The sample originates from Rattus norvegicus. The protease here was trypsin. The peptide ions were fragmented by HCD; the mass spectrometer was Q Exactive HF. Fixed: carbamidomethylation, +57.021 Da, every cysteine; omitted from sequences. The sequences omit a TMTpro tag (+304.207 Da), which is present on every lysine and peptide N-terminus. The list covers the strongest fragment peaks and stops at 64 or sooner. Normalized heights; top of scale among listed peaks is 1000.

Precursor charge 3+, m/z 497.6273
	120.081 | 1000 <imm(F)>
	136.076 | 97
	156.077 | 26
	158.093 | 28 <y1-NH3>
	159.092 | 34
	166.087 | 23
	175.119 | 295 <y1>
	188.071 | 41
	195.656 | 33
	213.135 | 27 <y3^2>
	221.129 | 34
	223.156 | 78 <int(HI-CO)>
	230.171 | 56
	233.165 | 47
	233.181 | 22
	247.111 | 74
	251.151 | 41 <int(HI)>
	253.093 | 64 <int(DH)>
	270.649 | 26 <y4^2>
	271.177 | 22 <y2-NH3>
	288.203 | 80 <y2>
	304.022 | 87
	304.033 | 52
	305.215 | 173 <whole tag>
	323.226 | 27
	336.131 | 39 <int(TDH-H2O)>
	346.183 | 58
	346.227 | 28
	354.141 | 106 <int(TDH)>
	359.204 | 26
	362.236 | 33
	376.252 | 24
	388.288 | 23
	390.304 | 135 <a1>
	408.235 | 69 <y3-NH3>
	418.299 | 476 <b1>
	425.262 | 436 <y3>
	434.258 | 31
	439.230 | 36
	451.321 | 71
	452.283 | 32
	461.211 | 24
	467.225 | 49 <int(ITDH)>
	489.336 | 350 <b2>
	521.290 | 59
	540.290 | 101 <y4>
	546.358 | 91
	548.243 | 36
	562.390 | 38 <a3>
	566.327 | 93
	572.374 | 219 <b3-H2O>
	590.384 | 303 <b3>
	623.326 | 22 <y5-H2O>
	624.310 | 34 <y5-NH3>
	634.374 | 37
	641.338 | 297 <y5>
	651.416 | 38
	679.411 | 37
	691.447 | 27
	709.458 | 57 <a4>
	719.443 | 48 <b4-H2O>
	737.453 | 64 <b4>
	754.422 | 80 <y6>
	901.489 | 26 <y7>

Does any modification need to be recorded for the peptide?
Nope.

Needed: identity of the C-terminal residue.
R = arginine.

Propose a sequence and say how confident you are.
  IATFITDHIR: 99%

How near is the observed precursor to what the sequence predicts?
The calculated value is m/z 497.6265, and the resulting error is +1.6 ppm.